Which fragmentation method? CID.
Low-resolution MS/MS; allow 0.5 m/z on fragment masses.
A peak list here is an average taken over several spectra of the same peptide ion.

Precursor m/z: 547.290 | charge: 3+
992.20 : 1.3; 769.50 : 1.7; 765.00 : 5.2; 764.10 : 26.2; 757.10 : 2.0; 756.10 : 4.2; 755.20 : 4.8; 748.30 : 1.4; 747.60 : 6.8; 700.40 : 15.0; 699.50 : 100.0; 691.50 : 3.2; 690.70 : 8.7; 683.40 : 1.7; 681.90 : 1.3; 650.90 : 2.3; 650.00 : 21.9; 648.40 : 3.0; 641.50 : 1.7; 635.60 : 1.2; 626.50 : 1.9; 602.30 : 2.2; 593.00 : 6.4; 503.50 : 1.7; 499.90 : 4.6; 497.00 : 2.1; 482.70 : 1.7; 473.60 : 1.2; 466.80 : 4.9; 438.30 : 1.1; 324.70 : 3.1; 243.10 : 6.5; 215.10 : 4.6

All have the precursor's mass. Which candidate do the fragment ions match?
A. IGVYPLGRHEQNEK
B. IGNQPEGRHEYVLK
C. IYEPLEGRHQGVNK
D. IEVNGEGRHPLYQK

(D)
Matches among the b and y ions: 4 for A, 5 for B, 5 for C and 14 for D.

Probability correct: 99%
Peak identities:
* 699.50 = y12 2+ or b7
* 764.10 = y13 2+
* 650.00 = y11 2+
* 690.70 = y12-H2O 2+ or y12-NH3 2+
* 747.60 = b13 2+
* 243.10 = b2
* 466.80 = y12 3+
* 215.10 = a2
* 499.90 = y8 2+
* 324.70 = y5 2+
* 648.40 = y5
* 602.30 = b11 2+
* 497.00 = b9 2+